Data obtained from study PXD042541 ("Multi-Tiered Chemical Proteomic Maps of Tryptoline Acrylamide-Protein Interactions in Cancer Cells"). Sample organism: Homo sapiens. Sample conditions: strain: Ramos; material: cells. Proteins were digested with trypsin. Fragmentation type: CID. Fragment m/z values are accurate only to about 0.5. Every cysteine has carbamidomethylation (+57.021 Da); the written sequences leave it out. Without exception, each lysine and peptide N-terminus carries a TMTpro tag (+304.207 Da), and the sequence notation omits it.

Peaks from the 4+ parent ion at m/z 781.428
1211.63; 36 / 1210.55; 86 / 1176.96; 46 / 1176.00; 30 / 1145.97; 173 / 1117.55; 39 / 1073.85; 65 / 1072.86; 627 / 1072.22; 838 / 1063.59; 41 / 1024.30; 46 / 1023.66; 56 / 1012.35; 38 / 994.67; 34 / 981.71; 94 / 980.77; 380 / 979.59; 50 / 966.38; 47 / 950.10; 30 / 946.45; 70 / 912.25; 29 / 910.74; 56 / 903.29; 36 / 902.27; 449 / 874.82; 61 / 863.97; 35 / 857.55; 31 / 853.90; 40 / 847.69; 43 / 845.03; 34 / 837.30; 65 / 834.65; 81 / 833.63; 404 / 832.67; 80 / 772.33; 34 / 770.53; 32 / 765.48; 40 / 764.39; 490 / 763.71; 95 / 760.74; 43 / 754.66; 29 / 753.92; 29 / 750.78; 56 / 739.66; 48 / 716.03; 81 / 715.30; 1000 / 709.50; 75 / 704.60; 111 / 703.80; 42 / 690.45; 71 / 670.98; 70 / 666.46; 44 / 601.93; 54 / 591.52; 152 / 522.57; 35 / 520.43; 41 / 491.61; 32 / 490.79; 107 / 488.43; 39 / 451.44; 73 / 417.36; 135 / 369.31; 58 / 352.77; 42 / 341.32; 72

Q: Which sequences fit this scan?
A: SQALEFPDQPDIAEDLKDLITR
Estimated confidence: 0.99
Runners-up: none in contention

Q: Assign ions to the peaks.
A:
m/z 715.30: y16(3+)
m/z 1072.22: y16(2+)
m/z 764.39: y17(3+)
m/z 902.27: y13(2+)
m/z 833.63: b5
m/z 980.77: b6
m/z 1145.97: y17(2+)
m/z 591.52: b3
m/z 417.36: b5(2+)
m/z 704.60: b4
m/z 490.79: b6(2+)
m/z 981.71: b6 isotope
m/z 1210.55: y18(2+)
m/z 834.65: b5 isotope
m/z 1023.66: y15(2+)
m/z 966.38: y14(2+)
m/z 520.43: b2

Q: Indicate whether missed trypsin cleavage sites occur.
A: 1 (after K17).

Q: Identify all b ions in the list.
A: b2, b3, b4, b5 and b6.

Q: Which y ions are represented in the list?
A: y13, y14, y15, y16, y17 and y18.